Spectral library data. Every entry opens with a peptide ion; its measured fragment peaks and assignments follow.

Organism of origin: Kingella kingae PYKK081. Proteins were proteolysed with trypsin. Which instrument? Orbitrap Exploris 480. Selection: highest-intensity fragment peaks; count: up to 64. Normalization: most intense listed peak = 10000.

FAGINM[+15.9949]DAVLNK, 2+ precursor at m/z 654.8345
120.081, Intensität 10000 (immonium F)
120.091, Intensität 558
129.102, Intensität 3853 (y1-H2O)
130.066, Intensität 431
130.087, Intensität 1211 (y1-NH3)
143.118, Intensität 4456 (GI-CO internal)
144.082, Intensität 503
147.113, Intensität 2113 (y1)
159.092, Intensität 798
171.093, Intensität 538
171.114, Intensität 881 (GI internal)
181.061, Intensität 349
191.118, Intensität 5962 (a2)
199.108, Intensität 389
219.113, Intensität 4709 (b2)
226.120, Intensität 1063
228.135, Intensität 646 (IN internal)
228.310, Intensität 807
228.342, Intensität 1500
231.114, Intensität 396
242.151, Intensität 458 (AGI internal)
243.147, Intensität 425 (y2-H2O)
244.131, Intensität 901 (y2-NH3)
261.156, Intensität 3765 (y2)
262.086, Intensität 535 (NM[+15.9949] internal)
276.135, Intensität 7007 (b3)
283.106, Intensität 339
285.159, Intensität 438 (GIN internal)
289.137, Intensität 287
345.213, Intensität 1801
357.213, Intensität 318 (y3-NH3)
361.223, Intensität 1833
374.241, Intensität 3516 (y3)
377.114, Intensität 669 (NM[+15.9949]D internal)
448.146, Intensität 1841
458.308, Intensität 308
460.730, Intensität 892 (y8(2+))
461.242, Intensität 304
473.309, Intensität 1854 (y4)
519.226, Intensität 449
530.190, Intensität 560
544.347, Intensität 1661 (y5)
547.222, Intensität 1188
629.365, Intensität 464
636.288, Intensität 279
659.371, Intensität 1780 (y6)
660.390, Intensität 292
742.412, Intensität 1008 (y7-CH4SO)
748.302, Intensität 300 (b7-NH3)
806.413, Intensität 1570 (y7)
838.462, Intensität 295
839.437, Intensität 372
840.424, Intensität 377
856.451, Intensität 4172 (y8-CH4SO)
903.428, Intensität 579 (y8-NH3)
920.452, Intensität 5601 (y8)
1026.562, Intensität 1510 (y10-CH4SO)
1027.581, Intensität 464
1090.554, Intensität 1835 (y10)
1097.607, Intensität 300
Est. probability: 0.99

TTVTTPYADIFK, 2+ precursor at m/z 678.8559
120.081, Intensität 569 (immonium F)
129.102, Intensität 760 (y1-H2O)
130.066, Intensität 206
130.086, Intensität 2152 (y1-NH3)
136.075, Intensität 247 (immonium Y)
141.066, Intensität 274
147.113, Intensität 545 (y1)
157.097, Intensität 991
159.076, Intensität 380
159.092, Intensität 601
170.060, Intensität 203
173.129, Intensität 876 (TV-CO internal)
174.055, Intensität 1057
175.108, Intensität 3181 (a2)
183.113, Intensität 528 (TV-H2O internal)
185.092, Intensität 5073 (b2-H2O)
201.123, Intensität 988 (TV internal)
203.103, Intensität 3591 (b2)
212.140, Intensität 225
228.323, Intensität 2498
233.129, Intensität 473 (PY-CO internal)
239.139, Intensität 202
240.135, Intensität 221
261.123, Intensität 560 (PY internal)
266.152, Intensität 287
268.130, Intensität 219
284.161, Intensität 3816 (b3-H2O)
286.140, Intensität 241
294.180, Intensität 1057 (y2)
300.154, Intensität 278 (TTP internal)
302.173, Intensität 461 (b3)
332.162, Intensität 607 (PYA internal)
351.166, Intensität 259
367.197, Intensität 296
369.177, Intensität 485
385.207, Intensität 607 (b4-H2O)
387.190, Intensität 201
387.262, Intensität 258
403.220, Intensität 294 (b4)
407.265, Intensität 760 (y3)
447.186, Intensität 3035 (PYAD internal)
450.240, Intensität 371
478.250, Intensität 244
486.257, Intensität 420 (b5-H2O)
510.266, Intensität 434
522.292, Intensität 945 (y4)
532.277, Intensität 917
548.240, Intensität 797
560.272, Intensität 1432 (PYADI internal)
593.334, Intensität 1118 (y5)
633.323, Intensität 275
661.326, Intensität 509
707.343, Intensität 549 (PYADIF internal)
726.359, Intensität 243
744.364, Intensität 309
756.400, Intensität 714 (y6)
835.445, Intensität 277 (y7-H2O)
853.446, Intensität 10000 (y7)
935.484, Intensität 733
954.494, Intensität 2708 (y8)
1020.520, Intensität 203
1055.539, Intensität 5151 (y9)
1085.568, Intensität 407
1154.612, Intensität 1396 (y10)
Est. probability: 0.99

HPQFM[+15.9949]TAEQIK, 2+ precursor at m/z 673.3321
129.067, Intensität 1219
129.102, Intensität 4919 (y1-H2O)
130.086, Intensität 4011 (y1-NH3)
147.077, Intensität 1103
147.113, Intensität 4990 (y1)
159.114, Intensität 4749
183.113, Intensität 1533
187.108, Intensität 5430
198.088, Intensität 1134
201.088, Intensität 1157
201.123, Intensität 1375
226.119, Intensität 3069
228.316, Intensität 4214
228.346, Intensität 1975
229.119, Intensität 1011
235.120, Intensität 9272 (b2)
258.110, Intensität 2778
260.198, Intensität 2625 (y2)
286.142, Intensität 968
299.141, Intensität 1242
311.171, Intensität 2424
316.150, Intensität 9307
339.169, Intensität 1606
345.168, Intensität 2893 (b3-H2O)
357.177, Intensität 1849
358.180, Intensität 2139
373.185, Intensität 1078 (PQF internal)
398.166, Intensität 1246
414.205, Intensität 1083
415.217, Intensität 2119
427.204, Intensität 2432
432.218, Intensität 1165
479.211, Intensität 989
480.221, Intensität 1016
526.253, Intensität 1012
556.252, Intensität 1587
572.810, Intensität 1610
573.298, Intensität 1550
590.285, Intensität 1223
597.264, Intensität 1025
641.333, Intensität 2434 (prec-CH4SO(2+))
655.312, Intensität 1724
689.387, Intensität 1556 (y6)
740.322, Intensität 1309 (b6-H2O)
811.361, Intensität 1460 (b7-H2O)
829.368, Intensität 2321 (b7)
919.494, Intensität 2847 (y8-CH4SO)
940.405, Intensität 1554 (b8-H2O)
949.416, Intensität 1112
958.411, Intensität 1555 (b8)
983.485, Intensität 2576 (y8)
1004.451, Intensität 1571
1022.465, Intensität 1287 (b9-CH4SO)
1047.562, Intensität 1556
1068.457, Intensität 1176 (b9-H2O)
1086.468, Intensität 1516 (b9)
1094.523, Intensität 1165 (y9-NH3)
1144.612, Intensität 2725
1208.598, Intensität 7236 (y10)
1208.616, Intensität 2125
1246.619, Intensität 4343
1263.651, Intensität 10000
1327.644, Intensität 7388
1372.676, Intensität 1021
Est. probability: 0.99

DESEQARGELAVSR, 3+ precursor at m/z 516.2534
125.338, Intensität 351
129.103, Intensität 899
143.118, Intensität 388
147.114, Intensität 730
160.575, Intensität 274
169.098, Intensität 416
175.119, Intensität 659 (y1)
181.062, Intensität 817
187.144, Intensität 4541
199.072, Intensität 706
215.139, Intensität 1006
217.082, Intensität 2856 (a2)
228.329, Intensität 1729
245.078, Intensität 1038 (b2)
322.774, Intensität 320
432.256, Intensität 659 (y4)
444.255, Intensität 369 (y8(2+))
461.275, Intensität 587
479.777, Intensität 485 (y9(2+))
577.266, Intensität 594
608.323, Intensität 813 (y11(2+))
643.333, Intensität 504 (y12-NH3(2+))
653.338, Intensität 419
674.631, Intensität 345
706.307, Intensität 809
730.347, Intensität 548
731.422, Intensität 373
819.381, Intensität 1713
1002.410, Intensität 349 (b9)
1086.604, Intensität 1488 (y10)
1302.679, Intensität 10000 (y12)
Est. probability: 0.99